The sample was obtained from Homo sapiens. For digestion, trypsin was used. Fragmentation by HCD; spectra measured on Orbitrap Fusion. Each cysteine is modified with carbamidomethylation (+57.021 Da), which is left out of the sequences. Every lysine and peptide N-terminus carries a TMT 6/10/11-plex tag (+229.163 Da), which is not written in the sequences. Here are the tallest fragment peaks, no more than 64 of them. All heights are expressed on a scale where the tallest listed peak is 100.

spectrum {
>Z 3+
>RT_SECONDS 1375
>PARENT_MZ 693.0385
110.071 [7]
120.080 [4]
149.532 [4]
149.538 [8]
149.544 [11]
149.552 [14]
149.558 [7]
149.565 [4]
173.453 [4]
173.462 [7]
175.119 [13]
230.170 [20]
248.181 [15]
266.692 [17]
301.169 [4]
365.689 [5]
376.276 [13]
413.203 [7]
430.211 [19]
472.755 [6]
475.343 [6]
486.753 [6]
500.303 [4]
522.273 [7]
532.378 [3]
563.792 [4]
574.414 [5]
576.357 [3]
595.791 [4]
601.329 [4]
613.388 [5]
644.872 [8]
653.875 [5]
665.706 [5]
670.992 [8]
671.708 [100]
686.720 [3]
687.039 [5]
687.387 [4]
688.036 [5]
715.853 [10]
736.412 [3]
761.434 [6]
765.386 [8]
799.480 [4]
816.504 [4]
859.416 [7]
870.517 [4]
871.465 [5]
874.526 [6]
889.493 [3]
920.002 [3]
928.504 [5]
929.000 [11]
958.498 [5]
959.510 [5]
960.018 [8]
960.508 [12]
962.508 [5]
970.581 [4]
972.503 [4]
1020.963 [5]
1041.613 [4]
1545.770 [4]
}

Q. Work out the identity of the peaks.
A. 175.119 y1, 816.504 y7, 601.329 b3, 301.169 b3 2+, 365.689 b4 2+, 859.416 b5, 430.211 b5 2+, 972.503 b6, 486.753 b6 2+, 522.273 b7 2+, 595.791 b8 2+, 799.480 y7-NH3, 870.517 y8-NH3, 970.581 y9-CH4SO, 1041.613 y10-CH4SO, 671.708 precursor-CH4SO 3+, 687.039 precursor-H2O 3+, 110.071 imm H, 120.080 imm F, 230.170 intact tag

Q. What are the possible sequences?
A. FSHEEIAM[Oxidation]ATVTALRR
Confidence: 99%

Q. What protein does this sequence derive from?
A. Fructose-bisphosphate aldolase A (ALDOA, P04075), residues 244 to 259.